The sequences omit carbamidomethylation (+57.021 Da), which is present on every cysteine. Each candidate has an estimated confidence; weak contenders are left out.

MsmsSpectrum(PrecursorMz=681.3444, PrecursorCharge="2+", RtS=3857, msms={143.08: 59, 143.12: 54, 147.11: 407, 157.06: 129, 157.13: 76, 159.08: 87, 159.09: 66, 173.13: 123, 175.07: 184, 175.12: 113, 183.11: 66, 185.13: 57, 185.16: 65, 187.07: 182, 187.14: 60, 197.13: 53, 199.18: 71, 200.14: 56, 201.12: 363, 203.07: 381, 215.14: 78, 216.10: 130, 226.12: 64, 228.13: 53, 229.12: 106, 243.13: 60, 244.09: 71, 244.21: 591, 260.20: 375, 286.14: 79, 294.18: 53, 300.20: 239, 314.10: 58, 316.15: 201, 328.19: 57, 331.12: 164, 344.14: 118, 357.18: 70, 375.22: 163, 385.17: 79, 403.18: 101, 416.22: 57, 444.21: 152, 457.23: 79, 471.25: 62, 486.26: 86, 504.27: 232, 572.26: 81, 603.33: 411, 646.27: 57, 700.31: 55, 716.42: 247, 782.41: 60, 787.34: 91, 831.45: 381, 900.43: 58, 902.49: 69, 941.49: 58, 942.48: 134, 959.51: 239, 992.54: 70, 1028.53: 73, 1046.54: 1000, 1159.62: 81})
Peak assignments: y(1) +K = 147.11, y(2) +I = 260.20, y(3) +D = 375.22, y(4) +E = 504.27, y(5) +V = 603.33, y(6) +I = 716.42, y(7) +D = 831.45, y(8) +Q = 959.51, y(9) +S = 1046.54, y(10) +I = 1159.62, b(2) +SD = 203.07, b(3) +I = 316.15, b(4) +S = 403.18, b(6) +QD = 646.27, y(4)-18 = 486.26, y(8)-18 = 941.49, y(8)-17 = 942.48, y(8)-18^2+ = 471.25, y(9)-18 = 1028.53, b(4)-18 = 385.17, a(2) = 175.07, internal IS-28 = 173.13, internal IS-18 = 183.11, internal IS = 201.12, internal SQ = 216.10, internal DI = 229.12, internal QD = 244.09, internal DIV = 328.19, internal SQD = 331.12, internal VED = 344.14, internal QDI = 357.18, internal DISQ = 444.21, internal DIVE = 457.23
Peptide candidates:
* SDISQDIVEDIK (confident, 99%)
Chemical formula: C57H96N14O24; Monoisotopic mass: 1360.6722 Da; Precursor error: +1.5 ppm; Explained intensity: 69%; Species: Entamoeba histolytica; Observed mass: 1360.674 Da; Order taken from the database: S1-D2

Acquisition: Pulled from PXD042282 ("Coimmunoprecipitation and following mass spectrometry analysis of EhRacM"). The sample was obtained from Entamoeba histolytica HM-1:IMSS. Proteolysis was carried out with trypsin. Acquisition instrument: Orbitrap Fusion Lumos.